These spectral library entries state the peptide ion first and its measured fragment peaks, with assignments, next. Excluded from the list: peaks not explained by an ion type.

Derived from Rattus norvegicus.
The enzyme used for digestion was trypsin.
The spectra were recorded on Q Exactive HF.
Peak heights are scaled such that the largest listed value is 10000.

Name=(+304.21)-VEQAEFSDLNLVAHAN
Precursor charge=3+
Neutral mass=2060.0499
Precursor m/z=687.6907
# ProductMz, I, assignment
110.071, 2021, imm. H
120.081, 8584, imm. F
181.108, 610, int AH-CO
200.139, 325, int LN-CO
201.087, 826, int AE
207.113, 331, int FS-CO
209.103, 2854, int AH
228.134, 732, int LN
235.108, 321, int FS
240.098, 378, int EQ-H2O
258.107, 538, int EQ
280.140, 873, int AHA
305.214, 391, cleaved tag
308.172, 858, int VAH
323.146, 271, y3-H2O
324.130, 281, y3-NH3
327.203, 339, int NLV
332.124, 573, int FSD-H2O
341.157, 2944, y3
343.161, 375, int DLN
350.135, 684, int FSD
376.288, 597, a1
379.209, 526, int VAHA
404.283, 3892, b1
412.194, 2273, y4
430.193, 314, int SDLN
456.246, 279, int DLNL
505.331, 300, a2
511.262, 1442, y5
533.325, 5645, b2
624.347, 1019, y6
633.389, 715, a3
661.384, 8623, b3
704.426, 693, a4
715.395, 373, b4-NH3
721.363, 434, y7-NH3
732.421, 7129, b4
738.389, 1564, y7
833.470, 717, a5
834.449, 463, y8-NH3
844.437, 612, b5-NH3
851.475, 706, y8
861.464, 10000, b5
949.475, 255, y9-NH3
966.500, 815, y9
1008.532, 911, b6
1036.509, 322, y10-NH3
1053.532, 1140, y10
1095.565, 332, b7
1192.577, 385, b8-H2O
1200.601, 640, y11
1210.591, 1606, b8
1550.802, 320, b11
Match probability: 0.99

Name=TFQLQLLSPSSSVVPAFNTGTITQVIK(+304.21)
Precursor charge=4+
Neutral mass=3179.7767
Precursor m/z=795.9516
# ProductMz, I, assignment
120.081, 672, imm. F
141.102, 623, int PA-CO
169.097, 1057, int PA
185.092, 567, int SP
221.129, 1091, a2
230.114, 807, int TQ
242.150, 536, int QL
249.123, 585, b2
276.134, 421, int FQ
316.166, 723, int PAF
355.234, 392, int LQL
370.208, 428, int QLQ
377.182, 1475, b3
430.209, 1021, int PAFN
451.320, 6919, y1
490.266, 884, b4
531.256, 555, int PAFNT
557.294, 637, int PSSSVV
564.404, 10000, y2
618.326, 1127, b5
663.473, 3948, y3
713.399, 563, b6-H2O
714.387, 392, b6-NH3
731.409, 2120, b6
773.521, 418, y4-H2O
774.505, 698, y4-NH3
791.532, 1757, y4
826.479, 1144, b7-H2O
844.493, 2148, b7
892.579, 4209, y5
913.510, 1328, b8-H2O
931.527, 2178, b8
1005.664, 1105, y6
1106.712, 555, y7
1163.733, 1235, y8
1264.782, 613, y9
1271.665, 797, b12-H2O
1378.826, 386, y10
1675.966, 675, y13-H2O
1693.981, 2002, y13
Match probability: 0.99